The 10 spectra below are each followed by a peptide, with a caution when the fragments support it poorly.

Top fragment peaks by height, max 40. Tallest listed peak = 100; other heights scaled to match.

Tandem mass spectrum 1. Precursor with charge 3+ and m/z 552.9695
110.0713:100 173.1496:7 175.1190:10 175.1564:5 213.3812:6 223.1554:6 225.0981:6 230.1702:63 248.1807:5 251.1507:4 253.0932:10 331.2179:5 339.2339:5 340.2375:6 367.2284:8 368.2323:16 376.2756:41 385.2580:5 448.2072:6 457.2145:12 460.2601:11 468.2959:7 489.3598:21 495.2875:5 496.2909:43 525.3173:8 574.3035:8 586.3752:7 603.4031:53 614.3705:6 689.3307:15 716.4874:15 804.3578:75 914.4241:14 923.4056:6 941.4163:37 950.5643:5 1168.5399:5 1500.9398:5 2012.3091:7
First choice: (tmt)-TENN(deam)DHINLK(tmt) (confidence 98%)
Elemental formula: C65[13C]8H119N17[15N]2O24
Theoretical neutral mass: 1655.8884 Da
Mass error: -1.1 ppm
Identified fragments: 376.2756 (y1) | 489.3598 (y2) | 603.4031 (y3) | 716.4874 (y4) | 331.2179 (b1) | 460.2601 (b2) | 574.3035 (b3) | 689.3307 (b4) | 804.3578 (b5) | 941.4163 (b6) | 1168.5399 (b8) | 586.3752 (y3-NH3) | 950.5643 (y6-H2O) | 923.4056 (b6-H2O) | 223.1554 (int. HI-CO) | 225.0981 (int. DH-CO) | 251.1507 (int. HI) | 253.0932 (int. DH) | 110.0713 (H immonium) | 230.1702 (cleaved tag)

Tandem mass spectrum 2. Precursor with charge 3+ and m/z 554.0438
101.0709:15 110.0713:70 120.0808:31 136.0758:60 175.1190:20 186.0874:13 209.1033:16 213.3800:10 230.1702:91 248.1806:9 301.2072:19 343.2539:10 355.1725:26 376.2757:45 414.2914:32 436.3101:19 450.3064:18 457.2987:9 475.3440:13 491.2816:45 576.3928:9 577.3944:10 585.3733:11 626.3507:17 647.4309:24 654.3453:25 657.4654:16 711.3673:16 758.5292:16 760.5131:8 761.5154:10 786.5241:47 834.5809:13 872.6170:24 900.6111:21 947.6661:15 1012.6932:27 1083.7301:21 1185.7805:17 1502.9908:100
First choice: (tmt)-AK(tmt)QILATVK(tmt) with an M+1 precursor (confidence 99%)
Elemental formula: C68[13C]12H142N15[15N]3O18
Theoretical neutral mass: 1658.1063 Da
Identified fragments: 376.2757 (y1) | 475.3440 (y2) | 576.3928 (y3) | 647.4309 (y4) | 760.5131 (y5) | 301.2072 (b1) | 786.5241 (b3) | 450.3064 (b4²⁺) | 1012.6932 (b5) | 1083.7301 (b6) | 758.5292 (a3) | 101.0709 (Q immonium) | 230.1702 (cleaved tag) | 577.3944 (y3 isotope) | 761.5154 (y5 isotope)

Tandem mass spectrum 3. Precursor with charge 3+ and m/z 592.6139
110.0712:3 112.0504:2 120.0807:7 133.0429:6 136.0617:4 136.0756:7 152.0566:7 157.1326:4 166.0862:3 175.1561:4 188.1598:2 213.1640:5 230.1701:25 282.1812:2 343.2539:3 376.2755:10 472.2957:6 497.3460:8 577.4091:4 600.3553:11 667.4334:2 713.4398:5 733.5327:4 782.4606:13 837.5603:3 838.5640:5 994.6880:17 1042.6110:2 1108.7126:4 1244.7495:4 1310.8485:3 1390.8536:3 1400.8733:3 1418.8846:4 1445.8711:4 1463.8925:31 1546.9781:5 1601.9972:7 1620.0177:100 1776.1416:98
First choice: (tmt)-IEQLC(cam)SGAAYC(cam)QF (confidence 70%)
Identified fragments: 166.0862 (y1) | 343.2539 (b1) | 472.2957 (b2) | 600.3553 (b3) | 713.4398 (b4) | 120.0807 (F immonium) | 133.0429 (C(cam) immonium) | 136.0756 (Y immonium) | 230.1701 (cleaved tag)

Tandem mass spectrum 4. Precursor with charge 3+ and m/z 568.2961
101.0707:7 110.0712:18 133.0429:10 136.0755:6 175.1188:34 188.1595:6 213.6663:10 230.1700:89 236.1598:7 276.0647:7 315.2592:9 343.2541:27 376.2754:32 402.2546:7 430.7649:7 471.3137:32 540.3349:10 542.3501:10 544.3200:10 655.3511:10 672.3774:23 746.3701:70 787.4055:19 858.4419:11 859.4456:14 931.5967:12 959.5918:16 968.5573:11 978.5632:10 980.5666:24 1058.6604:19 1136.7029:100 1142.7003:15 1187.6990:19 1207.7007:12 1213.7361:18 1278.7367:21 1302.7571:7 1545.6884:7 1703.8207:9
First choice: (tmt)-IQC(cam)DVADQQQLR (confidence 99%)
Elemental formula: C67[13C]4H120N21[15N]O24S
Theoretical neutral mass: 1701.8671 Da
Mass error: -0.4 ppm
Identified fragments: 175.1188 (y1) | 544.3200 (y4) | 672.3774 (y5) | 787.4055 (y6) | 858.4419 (y7) | 343.2541 (b1) | 471.3137 (b2) | 746.3701 (b4) | 655.3511 (y5-NH3) | 315.2592 (a1) | 101.0707 (Q immonium) | 133.0429 (C(cam) immonium) | 230.1700 (cleaved tag)

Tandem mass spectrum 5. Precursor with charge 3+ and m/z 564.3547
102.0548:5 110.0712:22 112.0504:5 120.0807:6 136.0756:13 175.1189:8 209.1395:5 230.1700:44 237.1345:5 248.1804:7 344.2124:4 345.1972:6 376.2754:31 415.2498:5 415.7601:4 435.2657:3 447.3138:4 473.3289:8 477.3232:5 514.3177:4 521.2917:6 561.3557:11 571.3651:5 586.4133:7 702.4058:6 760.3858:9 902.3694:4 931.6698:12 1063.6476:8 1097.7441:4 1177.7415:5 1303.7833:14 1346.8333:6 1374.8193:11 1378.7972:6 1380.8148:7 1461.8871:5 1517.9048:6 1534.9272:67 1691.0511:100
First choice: (tmt)-NAVMDVVK(tmt)K(tmt) (confidence 75%)
Identified fragments: 376.2754 (y1) | 931.6698 (y4) | 1177.7415 (y6) | 344.2124 (b1) | 415.2498 (b2) | 514.3177 (b3) | 760.3858 (b5) | 1691.0511 (p) | 230.1700 (cleaved tag)

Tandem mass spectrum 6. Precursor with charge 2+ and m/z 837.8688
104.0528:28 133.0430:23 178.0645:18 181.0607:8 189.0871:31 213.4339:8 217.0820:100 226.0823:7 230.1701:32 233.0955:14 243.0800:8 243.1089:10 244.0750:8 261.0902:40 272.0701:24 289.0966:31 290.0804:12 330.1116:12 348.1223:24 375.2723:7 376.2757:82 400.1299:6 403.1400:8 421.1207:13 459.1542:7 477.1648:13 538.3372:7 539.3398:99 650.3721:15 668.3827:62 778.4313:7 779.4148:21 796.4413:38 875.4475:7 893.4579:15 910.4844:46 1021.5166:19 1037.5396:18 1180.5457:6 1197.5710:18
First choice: SEMEC(cam)QNQEYK(tmt) (confidence 99%)
Elemental formula: C65[13C]4H108N17[15N]O26S2
Theoretical neutral mass: 1673.7228 Da
Mass error: +0.1 ppm
Identified fragments: 376.2757 (y1) | 539.3398 (y2) | 668.3827 (y3) | 796.4413 (y4) | 910.4844 (y5) | 217.0820 (b2) | 348.1223 (b3) | 477.1648 (b4) | 650.3721 (y3-H2O) | 778.4313 (y4-H2O) | 779.4148 (y4-NH3) | 893.4579 (y5-NH3) | 1021.5166 (y6-NH3) | 330.1116 (b3-H2O) | 459.1542 (b4-H2O) | 189.0871 (a2) | 233.0955 (int. EM-CO) | 243.0800 (int. EM-H2O) | 243.1089 (int. QN) | 261.0902 (int. EM) | 272.0701 (int. EC(cam)-H2O) | 289.0966 (int. C(cam)Q) | 290.0804 (int. EC(cam)) | 403.1400 (int. C(cam)QN) | 421.1207 (int. MEC(cam)) | 104.0528 (M immonium) | 133.0430 (C(cam) immonium) | 230.1701 (cleaved tag)

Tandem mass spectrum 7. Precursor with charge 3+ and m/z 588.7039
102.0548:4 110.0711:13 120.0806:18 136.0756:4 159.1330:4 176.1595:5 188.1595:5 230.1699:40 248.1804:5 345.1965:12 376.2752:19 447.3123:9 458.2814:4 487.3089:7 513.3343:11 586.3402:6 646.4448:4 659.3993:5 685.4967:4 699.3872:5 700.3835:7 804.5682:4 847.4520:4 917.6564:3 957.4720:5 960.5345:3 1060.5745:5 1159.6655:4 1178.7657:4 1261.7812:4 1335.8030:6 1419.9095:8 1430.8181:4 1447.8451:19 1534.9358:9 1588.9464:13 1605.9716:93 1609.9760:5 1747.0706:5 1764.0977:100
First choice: (tmt)-EVQNIFK(tmt)AK(tmt) (confidence 90%); else (tmt)-EVQNFIK(tmt)AK(tmt) (confidence 10%)
Elemental formula: C73[13C]12H141N16[15N]3O20
Theoretical neutral mass: 1763.0914 Da
Mass error: -0.9 ppm
Identified fragments (top candidate): 376.2752 (y1) | 447.3123 (y2) | 804.5682 (y3) | 1178.7657 (y6) | 458.2814 (b2) | 586.3402 (b3) | 700.3835 (b4) | 960.5345 (b6) | 659.3993 (b7²⁺) | 1764.0977 (p) | 102.0548 (E immonium) | 120.0806 (F immonium) | 230.1699 (cleaved tag)

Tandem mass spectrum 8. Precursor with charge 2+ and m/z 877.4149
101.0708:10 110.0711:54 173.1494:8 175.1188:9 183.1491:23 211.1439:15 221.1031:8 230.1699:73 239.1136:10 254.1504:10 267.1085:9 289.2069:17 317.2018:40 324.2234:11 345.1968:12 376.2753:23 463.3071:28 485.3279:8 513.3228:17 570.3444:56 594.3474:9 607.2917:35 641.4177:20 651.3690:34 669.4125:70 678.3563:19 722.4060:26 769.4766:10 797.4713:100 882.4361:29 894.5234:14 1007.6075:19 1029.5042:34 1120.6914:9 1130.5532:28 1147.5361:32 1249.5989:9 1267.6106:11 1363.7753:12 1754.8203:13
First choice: (tmt)-DFDPQEDGELGFR (confidence 65%)
Identified fragments: 175.1188 (y1) | 678.3563 (y6) | 1147.5361 (y10) | 345.1968 (b1) | 607.2917 (b3) | 317.2018 (a1) | 101.0708 (Q immonium) | 230.1699 (cleaved tag)

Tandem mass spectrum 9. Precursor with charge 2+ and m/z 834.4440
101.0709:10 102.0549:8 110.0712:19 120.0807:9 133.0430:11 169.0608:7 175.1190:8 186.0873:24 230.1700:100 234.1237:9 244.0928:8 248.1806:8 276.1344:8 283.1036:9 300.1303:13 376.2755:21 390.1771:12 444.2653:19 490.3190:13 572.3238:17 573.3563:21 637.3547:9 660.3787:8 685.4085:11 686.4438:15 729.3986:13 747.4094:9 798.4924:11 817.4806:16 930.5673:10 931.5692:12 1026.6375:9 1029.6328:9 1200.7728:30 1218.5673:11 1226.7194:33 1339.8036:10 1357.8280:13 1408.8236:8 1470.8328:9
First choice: GQNFQVLMIM(ox)NK(tmt) (confidence 80%)
Identified fragments: 376.2755 (y1) | 490.3190 (y2) | 637.3547 (y3) | 186.0873 (b2) | 300.1303 (b3) | 573.3563 (y3-CH4SO) | 686.4438 (y4-CH4SO) | 817.4806 (y5-CH4SO) | 930.5673 (y6-CH4SO) | 1029.6328 (y7-CH4SO) | 169.0608 (b2-NH3) | 283.1036 (b3-NH3) | 101.0709 (Q immonium) | 120.0807 (F immonium) | 230.1700 (cleaved tag) | 931.5692 (y6-CH4SO isotope)

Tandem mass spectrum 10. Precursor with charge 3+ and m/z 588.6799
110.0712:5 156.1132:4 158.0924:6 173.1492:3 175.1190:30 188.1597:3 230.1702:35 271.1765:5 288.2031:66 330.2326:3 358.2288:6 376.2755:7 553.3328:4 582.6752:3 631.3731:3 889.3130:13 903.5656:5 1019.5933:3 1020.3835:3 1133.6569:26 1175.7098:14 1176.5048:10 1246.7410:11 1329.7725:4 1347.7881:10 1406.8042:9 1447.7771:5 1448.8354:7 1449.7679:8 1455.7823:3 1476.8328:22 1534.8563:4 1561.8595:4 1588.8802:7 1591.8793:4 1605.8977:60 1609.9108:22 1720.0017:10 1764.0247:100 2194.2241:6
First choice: (tmt)-QTSK(tmt)TEITELR (confidence 99%)
Elemental formula: C70[13C]8H136N18[15N]2O25
Theoretical neutral mass: 1763.0195 Da
Mass error: -0.9 ppm
Identified fragments: 175.1190 (y1) | 288.2031 (y2) | 631.3731 (y5) | 1406.8042 (y10) | 358.2288 (b1) | 903.5656 (b4) | 1133.6569 (b6) | 1246.7410 (b7) | 1347.7881 (b8) | 1476.8328 (b9) | 158.0924 (y1-NH3) | 271.1765 (y2-NH3) | 1329.7725 (b8-H2O) | 330.2326 (a1) | 1448.8354 (a9) | 582.6752 (p-H2O³⁺) | 1764.0247 (p) | 230.1702 (cleaved tag)

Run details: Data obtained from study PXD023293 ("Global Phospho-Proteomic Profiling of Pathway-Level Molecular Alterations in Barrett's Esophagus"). Sampled organism(s): Homo sapiens. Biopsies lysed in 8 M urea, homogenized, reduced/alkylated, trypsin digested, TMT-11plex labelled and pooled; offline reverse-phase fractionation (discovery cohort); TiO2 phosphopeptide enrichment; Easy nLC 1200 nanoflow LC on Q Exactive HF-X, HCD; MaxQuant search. Digest: trypsin. Instrument used: Q Exactive HF-X. Charge deconvolution was applied to those fragments whose charge was readable.